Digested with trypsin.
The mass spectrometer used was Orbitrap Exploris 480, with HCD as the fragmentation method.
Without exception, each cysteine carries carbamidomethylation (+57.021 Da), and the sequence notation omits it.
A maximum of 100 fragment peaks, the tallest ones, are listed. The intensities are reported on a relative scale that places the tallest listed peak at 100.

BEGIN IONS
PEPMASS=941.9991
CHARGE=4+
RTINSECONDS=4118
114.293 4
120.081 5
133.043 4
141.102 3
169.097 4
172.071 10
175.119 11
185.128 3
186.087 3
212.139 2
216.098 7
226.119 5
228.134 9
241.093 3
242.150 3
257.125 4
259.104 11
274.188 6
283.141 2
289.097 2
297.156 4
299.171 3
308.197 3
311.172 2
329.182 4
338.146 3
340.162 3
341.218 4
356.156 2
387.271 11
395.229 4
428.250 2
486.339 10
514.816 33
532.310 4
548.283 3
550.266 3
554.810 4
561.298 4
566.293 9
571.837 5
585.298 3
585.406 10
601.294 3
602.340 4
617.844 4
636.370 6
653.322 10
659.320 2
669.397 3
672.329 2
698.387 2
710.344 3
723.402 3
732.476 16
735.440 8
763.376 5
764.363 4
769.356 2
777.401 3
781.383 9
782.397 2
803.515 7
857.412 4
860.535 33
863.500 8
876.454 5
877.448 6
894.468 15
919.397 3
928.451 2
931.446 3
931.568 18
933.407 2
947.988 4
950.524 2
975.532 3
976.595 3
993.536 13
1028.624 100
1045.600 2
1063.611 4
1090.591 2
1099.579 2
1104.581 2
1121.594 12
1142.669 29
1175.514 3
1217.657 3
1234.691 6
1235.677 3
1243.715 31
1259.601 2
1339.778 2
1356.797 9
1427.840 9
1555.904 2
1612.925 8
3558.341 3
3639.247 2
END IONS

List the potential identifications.
GNSPPLSGAIVQLSCAGSQTNLGQALTNPAGAFVVLVR (confident)

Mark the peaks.
175.12: y1 | 274.19: y2 | 387.27: y3 | 486.34: y4 | 585.41: y5 | 732.48: y6 | 803.52: y7 | 860.54: y8 | 931.57: y9 | 1028.62: y10 | 514.82: y10 2+ | 1142.67: y11 | 571.84: y11 2+ | 1243.72: y12 | 1356.80: y13 | 1427.84: y14 | 1555.90: y15 | 1612.93: y16 | 863.50: y17 2+ | 172.07: b2 | 259.10: b3 | 356.16: b4 | 566.29: b6 | 653.32: b7 | 710.34: b8 | 781.38: b9 | 894.47: b10 | 993.54: b11 | 1121.59: b12 | 1339.78: y13-NH3 | 241.09: b3-H2O | 338.15: b4-H2O | 548.28: b6-H2O | 763.38: b9-H2O | 764.36: b9-NH3 | 876.45: b10-H2O | 877.45: b10-NH3 | 975.53: b11-H2O | 1217.66: b13-NH3 | 141.10: int(PA-CO) | 169.10: int(PA) | 185.13: int(AI) | 186.09: int(GQ) | 216.10: int(SQ) | 226.12: int(PAG) | 228.13: int(VQ) | 242.15: int(QL) | 257.13: int(GQA) | 283.14: int(NPA) | 289.10: int(CAG) | 297.16: int(PAGA) | 299.17: int(LGQ) | 308.20: int(PPL) | 311.17: int(QLS-H2O) | 329.18: int(QLS) | 340.16: int(NPAG) | 341.22: int(IVQ) | 395.23: int(SPPL) | 428.25: int(VQLS) | 120.08: immonium F | 133.04: immonium C(cam)

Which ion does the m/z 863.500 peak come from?
The ion observed at m/z 863.500 is y17 2+. It represents the last 17 residues (LGQALTNPAGAFVVLVR), charge 2+.

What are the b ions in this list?
b2, b3, b4, b6, b7, b8, b9, b10, b11 and b12.

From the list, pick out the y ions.
y1, y2, y3, y4, y5, y6, y7, y8, y9, y10, y11, y12, y13, y14, y15, y16 and y17.